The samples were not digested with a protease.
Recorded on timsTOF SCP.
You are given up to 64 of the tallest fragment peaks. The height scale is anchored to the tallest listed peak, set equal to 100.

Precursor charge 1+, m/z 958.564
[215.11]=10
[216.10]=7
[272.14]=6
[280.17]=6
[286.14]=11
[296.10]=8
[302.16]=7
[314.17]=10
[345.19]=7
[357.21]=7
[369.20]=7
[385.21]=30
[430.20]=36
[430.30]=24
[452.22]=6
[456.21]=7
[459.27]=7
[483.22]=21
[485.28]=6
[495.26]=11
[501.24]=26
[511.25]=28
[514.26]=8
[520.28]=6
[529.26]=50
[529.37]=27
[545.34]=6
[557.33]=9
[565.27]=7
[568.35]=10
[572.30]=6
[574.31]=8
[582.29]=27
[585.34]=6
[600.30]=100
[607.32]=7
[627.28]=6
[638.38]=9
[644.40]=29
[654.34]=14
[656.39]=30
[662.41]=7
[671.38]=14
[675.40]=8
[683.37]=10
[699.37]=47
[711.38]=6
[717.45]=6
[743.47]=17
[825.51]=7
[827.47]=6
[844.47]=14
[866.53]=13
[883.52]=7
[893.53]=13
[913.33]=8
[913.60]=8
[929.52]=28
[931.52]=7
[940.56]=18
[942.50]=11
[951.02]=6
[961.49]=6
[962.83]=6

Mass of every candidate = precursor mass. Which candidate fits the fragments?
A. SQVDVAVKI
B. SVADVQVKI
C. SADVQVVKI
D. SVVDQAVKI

A. The matched b and y ions number 10 for A, 3 for B, 4 for C and 5 for D.

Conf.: very high
Peak labels: b6 = 600.30, b5 = 529.26, b7 = 699.37, b4 = 430.20, internal VDVA = 385.21, y6 = 644.40, b5-H2O = 511.25, y5 = 529.37, b6-H2O = 582.29, y4 = 430.30, parent-H2O = 940.56, y7 = 743.47, a7 = 671.38, internal DVA = 286.14, internal VDV = 314.17, internal VD = 215.11, b2 = 216.10, a6 = 572.30, b8 = 827.47